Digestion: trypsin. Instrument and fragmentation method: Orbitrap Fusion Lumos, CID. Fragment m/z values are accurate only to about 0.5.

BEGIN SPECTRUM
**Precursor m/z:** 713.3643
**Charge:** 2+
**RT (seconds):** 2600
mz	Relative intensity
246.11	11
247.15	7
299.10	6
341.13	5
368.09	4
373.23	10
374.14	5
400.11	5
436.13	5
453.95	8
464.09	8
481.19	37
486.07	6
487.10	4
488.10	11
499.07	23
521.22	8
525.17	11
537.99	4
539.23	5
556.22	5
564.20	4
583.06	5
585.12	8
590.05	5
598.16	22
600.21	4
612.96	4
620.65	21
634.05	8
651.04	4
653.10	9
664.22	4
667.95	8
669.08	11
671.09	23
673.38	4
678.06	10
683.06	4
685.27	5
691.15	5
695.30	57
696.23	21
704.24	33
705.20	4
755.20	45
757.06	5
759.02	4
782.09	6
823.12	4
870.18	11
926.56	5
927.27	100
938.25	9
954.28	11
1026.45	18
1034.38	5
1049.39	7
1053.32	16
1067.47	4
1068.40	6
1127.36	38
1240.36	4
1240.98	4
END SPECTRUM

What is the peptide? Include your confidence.
GQITVGDPGLDPEK
Probability correct: 0.99
Other candidates: nothing close

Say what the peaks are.
299.10 is b3, 373.23 is y3, 400.11 is b4, 464.09 is y9^2, 481.19 is b5-18, 488.10 is y4, 499.07 is b5, 539.23 is b6-17, 556.22 is b6, 564.20 is y11^2, 583.06 is y5-18, 620.65 is y12^2, 653.10 is b7-18, 671.09 is b7, 704.24 is precursor-18^2, 755.20 is y7, 870.18 is y8, 927.27 is y9, 938.25 is b10, 1026.45 is y10, 1053.32 is b11, 1127.36 is y11